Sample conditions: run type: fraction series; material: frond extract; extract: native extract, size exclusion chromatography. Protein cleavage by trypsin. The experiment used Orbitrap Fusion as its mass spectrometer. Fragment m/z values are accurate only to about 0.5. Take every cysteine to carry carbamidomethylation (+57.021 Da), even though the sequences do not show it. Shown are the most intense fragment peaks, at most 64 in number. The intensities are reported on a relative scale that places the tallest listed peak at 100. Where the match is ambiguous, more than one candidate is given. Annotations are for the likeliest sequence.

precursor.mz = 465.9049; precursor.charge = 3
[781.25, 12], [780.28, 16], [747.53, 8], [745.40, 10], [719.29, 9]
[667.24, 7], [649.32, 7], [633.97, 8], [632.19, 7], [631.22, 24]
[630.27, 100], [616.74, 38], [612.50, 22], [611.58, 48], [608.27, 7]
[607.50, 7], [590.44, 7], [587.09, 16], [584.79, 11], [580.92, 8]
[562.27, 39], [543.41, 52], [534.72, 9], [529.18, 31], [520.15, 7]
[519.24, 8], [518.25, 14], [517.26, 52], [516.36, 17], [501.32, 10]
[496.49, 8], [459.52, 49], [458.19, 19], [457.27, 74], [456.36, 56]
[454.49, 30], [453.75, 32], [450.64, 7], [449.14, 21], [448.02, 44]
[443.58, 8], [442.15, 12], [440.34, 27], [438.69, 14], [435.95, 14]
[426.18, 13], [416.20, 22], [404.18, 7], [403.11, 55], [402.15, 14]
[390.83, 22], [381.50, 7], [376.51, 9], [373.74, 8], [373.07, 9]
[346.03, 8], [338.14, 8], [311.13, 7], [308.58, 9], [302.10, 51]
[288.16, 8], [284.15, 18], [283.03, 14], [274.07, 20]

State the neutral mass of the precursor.
Multiplying (m/z − 1.00728) by 3 gives a neutral mass of 1394.693 Da.

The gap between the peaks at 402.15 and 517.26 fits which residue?
The observed gap, 115.11, agrees with the residue mass of aspartate (D), 115.03.

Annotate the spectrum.
| m/z | ion |
|---|---|
| 517.26 | y4 |
| 543.41 | y9^2 |
| 611.58 | b10^2 |
| 616.74 | y10^2 |
| 440.34 | b7^2 |
| 390.83 | b6^2 |
| 780.28 | b6 |
| 518.25 | y4 M+1 |
| 402.15 | y3 |
| 745.40 | y6 |
| 373.07 | y6^2 |
| 308.58 | y5^2 |
| 288.16 | y2 |
| 311.13 | b2 |

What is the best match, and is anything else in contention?
YFRPSEVDNLR - 0.99